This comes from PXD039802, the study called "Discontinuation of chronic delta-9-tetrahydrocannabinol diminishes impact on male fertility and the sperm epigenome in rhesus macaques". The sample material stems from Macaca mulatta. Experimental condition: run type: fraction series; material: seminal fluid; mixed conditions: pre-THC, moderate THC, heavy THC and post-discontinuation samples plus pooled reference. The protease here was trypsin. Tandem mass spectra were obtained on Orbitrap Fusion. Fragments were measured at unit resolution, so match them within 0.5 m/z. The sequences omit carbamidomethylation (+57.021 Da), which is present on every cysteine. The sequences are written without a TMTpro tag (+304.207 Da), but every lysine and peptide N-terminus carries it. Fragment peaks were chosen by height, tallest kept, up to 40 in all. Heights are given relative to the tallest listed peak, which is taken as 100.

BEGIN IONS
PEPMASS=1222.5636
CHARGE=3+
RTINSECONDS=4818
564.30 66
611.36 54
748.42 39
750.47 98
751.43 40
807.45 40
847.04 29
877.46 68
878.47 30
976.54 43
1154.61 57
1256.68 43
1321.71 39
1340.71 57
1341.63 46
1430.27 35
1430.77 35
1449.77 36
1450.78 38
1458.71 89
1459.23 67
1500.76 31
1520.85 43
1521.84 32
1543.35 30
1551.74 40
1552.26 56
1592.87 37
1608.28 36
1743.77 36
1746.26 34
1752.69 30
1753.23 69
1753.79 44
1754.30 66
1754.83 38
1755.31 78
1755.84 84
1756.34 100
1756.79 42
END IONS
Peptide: CVWGPSYWCQNTETAAQ[Deamidated]CNAVEHCK (35%) or CVWGPSYWCQN[Deamidated]TETAAQCNAVEHCK (30%) or CVWGPSYWCQ[Deamidated]NTETAAQCNAVEHCK (15%) or CVWGPSYWCQNTETAAQCN[Deamidated]AVEHCK (5%)
These differ only in where the modification sits.
Precursor neutral mass: 3664.669 Da
Peak annotations under the best match:
b3 750.47
y22++ 1458.71
y4 877.46
b2 564.30
b8 1340.71
b7 1154.61
y2 611.36
b8 M+1 1341.63
y5 976.54
y18++ 1256.68
y23++ 1551.74
b4 807.45
b3 M+1 751.43
y8 1321.71
y3 748.42
y9 1450.78
y11 1592.87
b24++ 1608.28
y21++ 1430.27
b9 1500.76
y4 M+1 878.47
y12++ 847.04